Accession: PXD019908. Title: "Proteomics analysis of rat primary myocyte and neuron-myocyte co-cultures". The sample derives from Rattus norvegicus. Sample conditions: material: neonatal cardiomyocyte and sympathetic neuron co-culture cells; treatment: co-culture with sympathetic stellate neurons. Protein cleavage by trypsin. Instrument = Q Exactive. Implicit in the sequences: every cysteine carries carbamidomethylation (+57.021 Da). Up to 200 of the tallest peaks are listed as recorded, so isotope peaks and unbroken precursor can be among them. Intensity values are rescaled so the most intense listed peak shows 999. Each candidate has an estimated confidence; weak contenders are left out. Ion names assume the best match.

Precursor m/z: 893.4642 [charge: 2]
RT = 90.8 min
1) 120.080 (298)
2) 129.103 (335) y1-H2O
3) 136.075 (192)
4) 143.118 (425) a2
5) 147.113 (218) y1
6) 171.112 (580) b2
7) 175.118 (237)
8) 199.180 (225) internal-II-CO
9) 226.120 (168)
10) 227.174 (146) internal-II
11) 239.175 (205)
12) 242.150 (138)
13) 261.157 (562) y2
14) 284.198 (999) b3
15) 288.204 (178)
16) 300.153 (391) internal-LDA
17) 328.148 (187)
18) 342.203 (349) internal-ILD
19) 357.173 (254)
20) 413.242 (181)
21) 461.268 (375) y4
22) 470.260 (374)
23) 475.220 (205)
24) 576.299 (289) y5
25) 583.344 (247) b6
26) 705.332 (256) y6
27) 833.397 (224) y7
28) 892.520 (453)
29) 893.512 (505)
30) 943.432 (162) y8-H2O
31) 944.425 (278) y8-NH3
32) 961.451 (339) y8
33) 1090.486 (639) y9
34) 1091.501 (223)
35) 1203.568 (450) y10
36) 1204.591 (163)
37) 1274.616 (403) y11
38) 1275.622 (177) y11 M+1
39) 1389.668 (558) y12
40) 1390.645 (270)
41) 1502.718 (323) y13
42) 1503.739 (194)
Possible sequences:
* GIILDALEQQEDSINK: firm, 99%
Mods: none
Molecular formula: C76H128N20O29
Calculated monoisotopic mass: 1784.9156 Da
Mass error: -1.0 ppm
Share of listed intensity explained: 67%
Backbone bonds with an ion: 13 of 15
Organism: Rattus norvegicus
Specificity: one end was not made by the enzyme